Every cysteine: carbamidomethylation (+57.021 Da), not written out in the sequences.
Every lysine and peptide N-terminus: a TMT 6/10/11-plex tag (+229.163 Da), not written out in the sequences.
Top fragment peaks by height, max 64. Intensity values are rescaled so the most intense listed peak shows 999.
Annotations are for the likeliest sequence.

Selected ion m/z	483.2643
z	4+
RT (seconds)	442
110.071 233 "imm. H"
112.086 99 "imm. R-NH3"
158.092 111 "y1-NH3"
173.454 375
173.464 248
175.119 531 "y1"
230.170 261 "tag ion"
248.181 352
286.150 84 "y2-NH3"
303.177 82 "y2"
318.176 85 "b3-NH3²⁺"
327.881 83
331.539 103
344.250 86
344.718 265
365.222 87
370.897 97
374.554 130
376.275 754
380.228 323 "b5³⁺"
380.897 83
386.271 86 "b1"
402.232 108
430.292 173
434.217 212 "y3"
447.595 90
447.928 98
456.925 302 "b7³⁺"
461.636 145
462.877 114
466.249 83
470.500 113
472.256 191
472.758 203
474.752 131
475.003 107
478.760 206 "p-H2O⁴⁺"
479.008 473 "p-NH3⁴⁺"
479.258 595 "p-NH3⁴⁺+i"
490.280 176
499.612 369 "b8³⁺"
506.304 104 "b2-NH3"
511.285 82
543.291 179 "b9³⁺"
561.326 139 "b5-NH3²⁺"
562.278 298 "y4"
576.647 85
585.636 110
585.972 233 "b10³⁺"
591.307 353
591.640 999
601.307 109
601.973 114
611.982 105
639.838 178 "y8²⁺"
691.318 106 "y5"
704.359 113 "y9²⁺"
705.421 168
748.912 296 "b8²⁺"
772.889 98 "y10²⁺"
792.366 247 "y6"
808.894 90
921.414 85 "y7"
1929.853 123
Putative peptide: RHEKETEQMQR
Chance of being right: 99%
Also possible: -
PTMs: only the fixed ones
Molecular formula: C74[13C]8H138N24[15N]2O25S
Share of listed intensity explained: 48%
From protein: STE20-like serine/threonine-protein kinase (SLK, Q9H2G2)
Protein positions: 1041-1051
Protein's organism: Homo sapiens
Order not shown by the fragments: none

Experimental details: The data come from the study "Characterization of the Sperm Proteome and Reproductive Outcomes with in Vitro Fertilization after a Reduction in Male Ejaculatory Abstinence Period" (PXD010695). Species of origin: Homo sapiens. Protease used: trypsin. The spectra come from Orbitrap Fusion, and fragmentation was by HCD.